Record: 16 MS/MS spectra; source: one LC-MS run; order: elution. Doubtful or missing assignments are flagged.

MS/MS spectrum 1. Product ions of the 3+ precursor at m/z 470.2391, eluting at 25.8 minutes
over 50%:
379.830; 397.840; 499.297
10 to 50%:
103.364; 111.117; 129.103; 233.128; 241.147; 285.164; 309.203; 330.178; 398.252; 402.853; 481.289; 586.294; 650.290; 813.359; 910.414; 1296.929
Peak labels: 650.290 (y5), 813.359 (y6), 910.414 (y7), 285.164 (b2), 398.252 (b3), 499.297 (b4), 586.294 (y5-CH4SO), 481.289 (b4-H2O), 241.147 (b4-H2O^2)
Call: RQLTPYAQRM(+15.99)E (prob. 98%)
Backbone bonds with an ion: 5 of 10
Measured neutral mass: 1407.695 Da

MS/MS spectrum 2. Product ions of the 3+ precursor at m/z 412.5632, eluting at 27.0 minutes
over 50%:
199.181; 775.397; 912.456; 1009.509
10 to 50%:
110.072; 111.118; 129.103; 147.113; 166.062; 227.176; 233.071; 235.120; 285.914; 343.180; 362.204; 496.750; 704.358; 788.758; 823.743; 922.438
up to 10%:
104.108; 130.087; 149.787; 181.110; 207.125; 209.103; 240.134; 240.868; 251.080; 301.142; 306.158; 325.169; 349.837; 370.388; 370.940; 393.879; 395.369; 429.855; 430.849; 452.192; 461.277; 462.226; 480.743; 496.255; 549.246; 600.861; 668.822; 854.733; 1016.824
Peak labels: 147.113 (y1), 362.204 (y3), 461.277 (y4), 704.358 (y6), 912.456 (y8), 1009.509 (y9), 227.176 (b2), 129.103 (y1-H2O), 130.087 (y1-NH3), 496.255 (y9-H2O^2), 496.750 (y9-NH3^2), 199.181 (a2), 181.110 (internal-HA-CO), 207.125 (internal-PH-CO), 209.103 (internal-HA), 235.120 (internal-PH), 306.158 (internal-PHA), 452.192 (internal-HANE), 549.246 (internal-PHANE), 110.072 (H immonium)
Call: LLPHANEVSQK (prob. 95%)
Backbone bonds with an ion: 6 of 10
Measured neutral mass: 1234.668 Da

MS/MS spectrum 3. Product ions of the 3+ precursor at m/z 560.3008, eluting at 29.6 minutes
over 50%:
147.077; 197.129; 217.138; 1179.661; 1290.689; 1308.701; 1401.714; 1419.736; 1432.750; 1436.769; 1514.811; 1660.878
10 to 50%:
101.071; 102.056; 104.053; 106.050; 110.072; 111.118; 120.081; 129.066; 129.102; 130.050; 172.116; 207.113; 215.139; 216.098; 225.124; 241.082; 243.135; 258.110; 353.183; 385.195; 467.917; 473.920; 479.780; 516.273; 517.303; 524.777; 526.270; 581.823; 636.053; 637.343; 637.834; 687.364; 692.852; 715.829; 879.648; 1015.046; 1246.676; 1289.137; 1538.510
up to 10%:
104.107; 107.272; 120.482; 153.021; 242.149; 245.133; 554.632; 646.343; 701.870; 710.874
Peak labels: 147.077 (y1), 526.270 (y4), 1179.661 (y10), 1308.701 (y11), 1436.769 (y12), 243.135 (b2), 1290.689 (b11), 1419.736 (b12), 129.066 (y1-H2O), 130.050 (y1-NH3), 242.149 (y2-H2O), 517.303 (y8-H2O^2), 581.823 (y10-NH3^2), 646.343 (y11-NH3^2), 225.124 (b2-H2O), 353.183 (b3-H2O), 637.343 (b11-NH3^2), 1401.714 (b12-H2O), 701.870 (b12-NH3^2), 1514.811 (b13-H2O), 102.056 (a1), 215.139 (a2), 554.632 (p-NH3^3), 258.110 (internal-QE), 101.071 (Q immonium), 110.072 (H immonium)
Call: ELQEGARQKLHELQ (prob. 98%)
Backbone bonds with an ion: 7 of 13
Measured neutral mass: 1677.881 Da

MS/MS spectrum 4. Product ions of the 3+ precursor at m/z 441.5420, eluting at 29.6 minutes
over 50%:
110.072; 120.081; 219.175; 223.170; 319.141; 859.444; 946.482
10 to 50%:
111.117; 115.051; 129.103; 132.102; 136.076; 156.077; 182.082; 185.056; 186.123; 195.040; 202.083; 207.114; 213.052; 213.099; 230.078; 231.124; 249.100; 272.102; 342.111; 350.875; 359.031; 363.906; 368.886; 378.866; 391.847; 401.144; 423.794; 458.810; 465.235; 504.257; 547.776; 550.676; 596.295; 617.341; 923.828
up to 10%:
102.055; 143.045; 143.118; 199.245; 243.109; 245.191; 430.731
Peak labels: 182.082 (y1), 319.141 (y2), 504.257 (y4), 617.341 (y5), 859.444 (y7), 946.482 (y8), 230.078 (b2), 213.052 (b2-NH3), 202.083 (a2), 186.123 (internal-GK), 243.109 (internal-NQ), 110.072 (H immonium), 120.081 (F immonium), 136.076 (Y immonium)
Call: DNFSNQIGKHY (prob. 98%)
Backbone bonds with an ion: 7 of 10
Measured neutral mass: 1321.604 Da

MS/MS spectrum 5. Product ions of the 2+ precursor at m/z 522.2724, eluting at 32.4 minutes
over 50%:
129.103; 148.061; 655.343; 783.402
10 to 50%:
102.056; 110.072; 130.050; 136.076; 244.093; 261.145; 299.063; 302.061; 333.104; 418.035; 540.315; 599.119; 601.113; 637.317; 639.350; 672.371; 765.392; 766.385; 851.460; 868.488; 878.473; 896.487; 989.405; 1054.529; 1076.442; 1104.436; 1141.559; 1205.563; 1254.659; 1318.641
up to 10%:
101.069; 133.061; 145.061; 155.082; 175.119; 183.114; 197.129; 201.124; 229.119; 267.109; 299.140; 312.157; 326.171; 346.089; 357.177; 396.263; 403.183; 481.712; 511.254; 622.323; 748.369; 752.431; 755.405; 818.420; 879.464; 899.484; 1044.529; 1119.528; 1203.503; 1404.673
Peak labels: 148.061 (y1), 261.145 (y2), 899.484 (y8), 145.061 (b2), 540.315 (b6), 655.343 (b7), 783.402 (b8), 896.487 (b9), 130.050 (y1-H2O), 765.392 (b8-H2O), 878.473 (b9-H2O), 879.464 (b9-NH3), 755.405 (a8), 868.488 (a9), 326.171 (internal-PLD), 357.177 (internal-LDQ), 396.263 (internal-KGPL), 102.056 (E immonium)
Call: GSKGPLDQLE (prob. 90%)
Backbone bonds with an ion: 5 of 9
Measured neutral mass: 1042.530 Da

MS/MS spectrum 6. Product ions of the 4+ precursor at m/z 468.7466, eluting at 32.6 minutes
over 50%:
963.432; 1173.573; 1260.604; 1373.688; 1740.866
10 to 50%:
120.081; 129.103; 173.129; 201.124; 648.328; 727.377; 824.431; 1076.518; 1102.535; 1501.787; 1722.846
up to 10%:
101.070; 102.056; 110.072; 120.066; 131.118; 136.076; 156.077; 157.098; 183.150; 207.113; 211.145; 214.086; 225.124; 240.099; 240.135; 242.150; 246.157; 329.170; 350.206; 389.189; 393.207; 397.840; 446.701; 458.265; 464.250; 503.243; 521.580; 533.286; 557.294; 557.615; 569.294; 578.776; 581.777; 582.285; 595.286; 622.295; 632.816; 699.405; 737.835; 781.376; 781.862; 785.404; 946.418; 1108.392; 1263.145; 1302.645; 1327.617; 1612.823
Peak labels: 246.157 (y2), 648.328 (y5), 389.189 (y6^2), 963.432 (y8), 1076.518 (y9), 1173.573 (y10), 1260.604 (y11), 1373.688 (y12), 1501.787 (y13), 242.150 (b2), 699.405 (b6), 350.206 (b6^2), 946.418 (y8-NH3), 578.776 (y10-NH3^2), 622.295 (y11-NH3^2), 1612.823 (y14-H2O), 1740.866 (y15-H2O), 225.124 (b2-NH3), 464.250 (p-H2O^4), 173.129 (internal-LS-CO), 183.150 (internal-PL-CO), 201.124 (internal-LS), 211.145 (internal-PL), 458.265 (internal-EKLS), 101.070 (Q immonium), 102.056 (E immonium)
Call: LQEKLSPLGEEMRDRA (prob. 99%)
Backbone bonds with an ion: 10 of 15
Measured neutral mass: 1870.957 Da

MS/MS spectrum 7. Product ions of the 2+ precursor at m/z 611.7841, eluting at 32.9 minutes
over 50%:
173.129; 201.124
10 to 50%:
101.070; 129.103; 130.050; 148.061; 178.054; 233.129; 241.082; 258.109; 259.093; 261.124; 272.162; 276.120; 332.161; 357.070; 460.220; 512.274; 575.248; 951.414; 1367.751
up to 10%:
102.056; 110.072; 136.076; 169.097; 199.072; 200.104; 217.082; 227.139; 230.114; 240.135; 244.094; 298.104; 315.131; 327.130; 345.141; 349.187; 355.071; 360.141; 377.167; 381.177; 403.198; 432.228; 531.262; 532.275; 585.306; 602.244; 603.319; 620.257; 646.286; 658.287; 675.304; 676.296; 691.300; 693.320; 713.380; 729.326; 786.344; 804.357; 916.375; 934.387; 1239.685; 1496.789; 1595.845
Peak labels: 148.061 (y1), 276.120 (y2), 377.167 (y3), 620.257 (y5), 691.300 (y6), 951.414 (y8), 201.124 (b2), 272.162 (b3), 532.275 (b5), 603.319 (b6), 130.050 (y1-H2O), 258.109 (y2-H2O), 259.093 (y2-NH3), 360.141 (y3-NH3), 602.244 (y5-H2O), 934.387 (y8-NH3), 585.306 (b6-H2O), 173.129 (a2), 169.097 (internal-AP), 199.072 (internal-DT-H2O), 200.104 (internal-AQ), 217.082 (internal-DT), 230.114 (internal-TQ), 233.129 (internal-PY-CO), 244.094 (internal-QD), 261.124 (internal-PY), 315.131 (internal-AQD), 327.130 (internal-QDT-H2O), 332.161 (internal-APY), 345.141 (internal-QDT), 403.198 (internal-APYA), 460.220 (internal-PYAQ), 575.248 (internal-PYAQD), 676.296 (internal-PYAQDT), 101.070 (Q immonium), 102.056 (E immonium), 136.076 (Y immonium)
Call: SLAPYAQDTQE (prob. 98%)
Backbone bonds with an ion: 7 of 10
Measured neutral mass: 1221.554 Da

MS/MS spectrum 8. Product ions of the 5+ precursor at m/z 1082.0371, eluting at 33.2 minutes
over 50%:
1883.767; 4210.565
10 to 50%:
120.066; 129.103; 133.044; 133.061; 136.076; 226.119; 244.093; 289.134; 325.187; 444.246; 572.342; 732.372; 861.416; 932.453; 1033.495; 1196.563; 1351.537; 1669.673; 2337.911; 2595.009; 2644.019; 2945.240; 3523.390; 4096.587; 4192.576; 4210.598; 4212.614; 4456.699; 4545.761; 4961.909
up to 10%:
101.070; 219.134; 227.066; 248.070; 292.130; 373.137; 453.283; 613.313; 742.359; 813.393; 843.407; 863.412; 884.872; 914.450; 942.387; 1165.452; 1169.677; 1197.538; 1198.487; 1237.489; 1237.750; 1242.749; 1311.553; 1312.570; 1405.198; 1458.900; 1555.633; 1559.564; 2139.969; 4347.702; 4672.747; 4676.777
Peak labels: no ion series assigned
Call: no confident match
Measured neutral mass: 5405.149 Da

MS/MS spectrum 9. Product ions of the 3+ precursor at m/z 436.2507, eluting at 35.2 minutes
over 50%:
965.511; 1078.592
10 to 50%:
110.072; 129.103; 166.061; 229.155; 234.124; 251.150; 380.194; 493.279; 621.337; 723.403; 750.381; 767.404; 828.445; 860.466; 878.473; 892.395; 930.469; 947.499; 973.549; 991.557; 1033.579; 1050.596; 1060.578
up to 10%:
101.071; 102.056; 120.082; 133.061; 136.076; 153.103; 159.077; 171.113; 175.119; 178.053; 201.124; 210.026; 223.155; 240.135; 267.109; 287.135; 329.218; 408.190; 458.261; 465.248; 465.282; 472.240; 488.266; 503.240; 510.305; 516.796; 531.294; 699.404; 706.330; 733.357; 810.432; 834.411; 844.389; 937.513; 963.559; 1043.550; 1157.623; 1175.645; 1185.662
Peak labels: 229.155 (y2), 251.150 (b2), 380.194 (b3), 493.279 (b4), 621.337 (b5), 750.381 (b6), 878.473 (b7), 991.557 (b8), 1078.592 (b9), 1175.645 (b10), 733.357 (b6-NH3), 860.466 (b7-H2O), 973.549 (b8-H2O), 1060.578 (b9-H2O), 223.155 (a2), 465.282 (a4), 963.559 (a8), 1050.596 (a9), 201.124 (internal-LS), 267.109 (internal-HE), 329.218 (internal-KLS), 458.261 (internal-EKLS), 101.071 (Q immonium), 102.056 (E immonium), 110.072 (H immonium)
Call: LHELQEKLSPL (prob. 99%)
Backbone bonds with an ion: 9 of 10
Measured neutral mass: 1305.730 Da

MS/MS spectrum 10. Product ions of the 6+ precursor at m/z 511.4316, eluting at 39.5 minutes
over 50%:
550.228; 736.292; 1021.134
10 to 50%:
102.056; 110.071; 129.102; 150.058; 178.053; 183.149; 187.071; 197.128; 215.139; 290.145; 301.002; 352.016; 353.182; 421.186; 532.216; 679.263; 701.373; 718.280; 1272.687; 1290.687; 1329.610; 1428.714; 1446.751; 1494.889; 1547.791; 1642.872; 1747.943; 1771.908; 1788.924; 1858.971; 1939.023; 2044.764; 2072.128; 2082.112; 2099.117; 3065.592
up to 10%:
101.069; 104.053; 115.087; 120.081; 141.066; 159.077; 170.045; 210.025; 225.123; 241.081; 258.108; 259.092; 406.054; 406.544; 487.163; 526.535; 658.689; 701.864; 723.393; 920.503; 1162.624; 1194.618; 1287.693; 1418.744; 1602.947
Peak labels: no ion series assigned
Call: none found
Measured neutral mass: 3062.546 Da

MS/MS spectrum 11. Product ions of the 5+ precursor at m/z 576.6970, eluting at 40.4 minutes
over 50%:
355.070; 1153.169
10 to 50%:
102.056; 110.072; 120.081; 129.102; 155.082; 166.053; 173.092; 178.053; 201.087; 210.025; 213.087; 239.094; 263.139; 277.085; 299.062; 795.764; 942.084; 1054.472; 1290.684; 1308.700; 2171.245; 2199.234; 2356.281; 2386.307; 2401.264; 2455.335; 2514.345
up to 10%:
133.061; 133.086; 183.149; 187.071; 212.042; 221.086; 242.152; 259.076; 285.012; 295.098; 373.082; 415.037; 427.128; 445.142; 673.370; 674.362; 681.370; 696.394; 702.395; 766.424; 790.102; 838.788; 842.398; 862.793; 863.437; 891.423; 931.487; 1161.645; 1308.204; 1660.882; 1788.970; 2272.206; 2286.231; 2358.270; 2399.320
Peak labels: no ion series assigned
Call: unassigned
Measured neutral mass: 2878.449 Da

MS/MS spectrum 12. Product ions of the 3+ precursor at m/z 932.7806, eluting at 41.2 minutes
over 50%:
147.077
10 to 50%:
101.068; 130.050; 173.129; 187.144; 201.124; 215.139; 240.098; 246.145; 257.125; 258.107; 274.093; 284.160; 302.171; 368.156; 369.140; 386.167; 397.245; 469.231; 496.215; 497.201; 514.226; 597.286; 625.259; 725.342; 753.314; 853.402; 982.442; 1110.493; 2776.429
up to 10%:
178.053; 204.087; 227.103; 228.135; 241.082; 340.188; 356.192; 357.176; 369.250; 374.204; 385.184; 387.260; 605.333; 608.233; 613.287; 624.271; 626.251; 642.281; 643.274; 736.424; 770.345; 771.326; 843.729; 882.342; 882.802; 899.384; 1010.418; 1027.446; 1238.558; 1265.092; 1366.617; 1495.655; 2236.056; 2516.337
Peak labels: 147.077 (y1), 246.145 (y2), 374.204 (y3), 215.139 (b2), 302.171 (b3), 130.050 (y1-NH3), 228.135 (y2-H2O), 356.192 (y3-H2O), 357.176 (y3-NH3), 284.160 (b3-H2O), 397.245 (b4-H2O), 736.424 (b7-H2O), 187.144 (a2), 173.129 (internal-LS-CO), 201.124 (internal-LS), 227.103 (internal-PE), 240.098 (internal-EQ-H2O), 257.125 (internal-QQ), 258.107 (internal-EQ), 340.188 (internal-LPE), 368.156 (internal-EQQ-H2O), 385.184 (internal-QQQ), 386.167 (internal-EQQ), 469.231 (internal-PELE), 514.226 (internal-EQQQ), 597.286 (internal-PELEQ), 725.342 (internal-PELEQQ)
Call: TLSLPELEQQQEQQQEQQQEQVQ (prob. 60%); else something else (prob. 40%)
Measured neutral mass: 2795.320 Da

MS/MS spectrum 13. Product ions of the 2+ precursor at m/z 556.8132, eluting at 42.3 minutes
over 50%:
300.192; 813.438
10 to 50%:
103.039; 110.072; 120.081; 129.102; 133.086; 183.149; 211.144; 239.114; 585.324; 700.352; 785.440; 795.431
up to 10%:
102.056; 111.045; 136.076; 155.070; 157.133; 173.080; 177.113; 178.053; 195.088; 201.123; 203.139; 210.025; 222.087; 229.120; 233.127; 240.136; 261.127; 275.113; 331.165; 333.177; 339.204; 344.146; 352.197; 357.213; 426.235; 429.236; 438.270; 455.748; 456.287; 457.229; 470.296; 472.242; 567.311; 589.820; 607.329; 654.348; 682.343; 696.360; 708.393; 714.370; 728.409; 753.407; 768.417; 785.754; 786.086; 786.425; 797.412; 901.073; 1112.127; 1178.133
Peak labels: 203.139 (y2), 300.192 (y3), 229.120 (b2), 357.213 (b3), 456.287 (b4), 585.324 (b5), 700.352 (b6), 813.438 (b7), 455.748 (b8^2), 339.204 (b3-H2O), 438.270 (b4-H2O), 567.311 (b5-H2O), 682.343 (b6-H2O), 795.431 (b7-H2O), 201.123 (a2), 785.440 (a7), 183.149 (internal-IP-CO), 211.144 (internal-IP), 344.146 (internal-VED), 457.229 (internal-VEDI), 470.296 (internal-LKVE), 472.242 (internal-KVED), 102.056 (E immonium)
Call: DLKVEDIPLA (prob. 98%)
Backbone bonds with an ion: 7 of 9
Measured neutral mass: 1111.612 Da

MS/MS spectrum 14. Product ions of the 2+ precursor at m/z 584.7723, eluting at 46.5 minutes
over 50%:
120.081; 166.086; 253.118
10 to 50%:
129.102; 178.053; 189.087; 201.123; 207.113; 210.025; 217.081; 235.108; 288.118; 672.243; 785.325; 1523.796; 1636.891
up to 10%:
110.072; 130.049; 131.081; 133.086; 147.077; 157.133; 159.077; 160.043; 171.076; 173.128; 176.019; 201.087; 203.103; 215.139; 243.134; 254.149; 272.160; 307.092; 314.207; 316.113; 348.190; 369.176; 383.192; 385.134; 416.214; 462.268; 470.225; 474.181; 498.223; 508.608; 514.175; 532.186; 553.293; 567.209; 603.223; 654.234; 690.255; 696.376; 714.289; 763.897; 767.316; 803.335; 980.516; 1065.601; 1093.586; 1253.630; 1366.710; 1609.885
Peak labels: 166.086 (y1), 253.118 (y2), 217.081 (b2), 288.118 (b3), 532.186 (b5), 603.223 (b6), 690.255 (b7), 803.335 (b8), 235.108 (y2-H2O), 348.190 (y3-H2O), 514.175 (b5-H2O), 672.243 (b7-H2O), 785.325 (b8-H2O), 189.087 (a2), 131.081 (internal-AS-CO), 159.077 (internal-AS), 173.128 (internal-SL-CO), 201.087 (internal-EA), 201.123 (internal-SL), 254.149 (internal-ASL-H2O), 272.160 (internal-ASL), 314.207 (internal-SLL), 316.113 (internal-AED), 120.081 (F immonium)
Call: SEAEDASLLSF (prob. 99%)
Backbone bonds with an ion: 8 of 10
Measured neutral mass: 1167.530 Da

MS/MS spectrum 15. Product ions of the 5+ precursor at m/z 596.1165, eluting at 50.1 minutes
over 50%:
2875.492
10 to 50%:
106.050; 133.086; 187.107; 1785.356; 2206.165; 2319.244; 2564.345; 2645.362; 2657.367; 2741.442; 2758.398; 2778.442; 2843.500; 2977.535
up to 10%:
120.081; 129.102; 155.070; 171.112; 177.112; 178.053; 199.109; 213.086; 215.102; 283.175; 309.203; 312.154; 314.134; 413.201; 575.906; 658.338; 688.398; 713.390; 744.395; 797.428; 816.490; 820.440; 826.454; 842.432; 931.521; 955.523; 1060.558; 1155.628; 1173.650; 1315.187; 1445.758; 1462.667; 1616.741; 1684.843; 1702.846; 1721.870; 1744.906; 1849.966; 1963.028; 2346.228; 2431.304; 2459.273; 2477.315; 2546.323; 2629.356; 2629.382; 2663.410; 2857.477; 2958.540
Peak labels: no ion series assigned
Call: unassigned
Measured neutral mass: 2975.546 Da

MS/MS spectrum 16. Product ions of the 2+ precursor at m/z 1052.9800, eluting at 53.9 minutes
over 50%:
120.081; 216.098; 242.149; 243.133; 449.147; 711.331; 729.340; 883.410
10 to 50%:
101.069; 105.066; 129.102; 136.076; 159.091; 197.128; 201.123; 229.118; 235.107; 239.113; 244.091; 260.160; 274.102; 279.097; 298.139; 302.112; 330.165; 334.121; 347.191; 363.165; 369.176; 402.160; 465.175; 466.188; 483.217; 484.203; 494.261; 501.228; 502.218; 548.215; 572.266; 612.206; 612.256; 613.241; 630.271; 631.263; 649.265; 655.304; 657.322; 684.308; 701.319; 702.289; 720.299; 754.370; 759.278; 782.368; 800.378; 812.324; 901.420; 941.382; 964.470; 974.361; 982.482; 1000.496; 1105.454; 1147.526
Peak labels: 260.160 (y2), 347.191 (y3), 494.261 (y4), 657.322 (y5), 1105.454 (y8), 229.118 (b2), 502.218 (b5), 630.271 (b6), 729.340 (b7), 800.378 (b8), 901.420 (b9), 1000.496 (b10), 1147.526 (b11), 242.149 (y2-H2O), 243.133 (y2-NH3), 330.165 (y3-NH3), 298.139 (b3-H2O), 369.176 (b4-H2O), 484.203 (b5-H2O), 612.256 (b6-H2O), 613.241 (b6-NH3), 711.331 (b7-H2O), 782.368 (b8-H2O), 883.410 (b9-H2O), 982.482 (b10-H2O), 201.123 (a2), 216.098 (internal-SQ), 235.107 (internal-FS), 244.091 (internal-DQ), 274.102 (internal-SAD), 279.097 (internal-DY), 302.112 (internal-WD), 334.121 (internal-M(+15.99)W), 363.165 (internal-FSQ), 402.160 (internal-SADQ), 449.147 (internal-M(+15.99)WD), 465.175 (internal-WDY), 548.215 (internal-VM(+15.99)WD), 120.081 (F immonium), 136.076 (Y immonium), 159.091 (W immonium)
Call: EVSADQVATVM(+15.99)WDYFSQL (prob. 99%)
Backbone bonds with an ion: 12 of 17
Measured neutral mass: 2103.945 Da

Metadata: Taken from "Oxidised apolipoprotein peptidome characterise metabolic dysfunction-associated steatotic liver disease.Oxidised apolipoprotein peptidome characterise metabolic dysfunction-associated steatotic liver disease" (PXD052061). Sample organism: Homo sapiens. Sample conditions: material: serum. No enzymatic digestion preceded the measurement of these peptides. MS used: Q Exactive.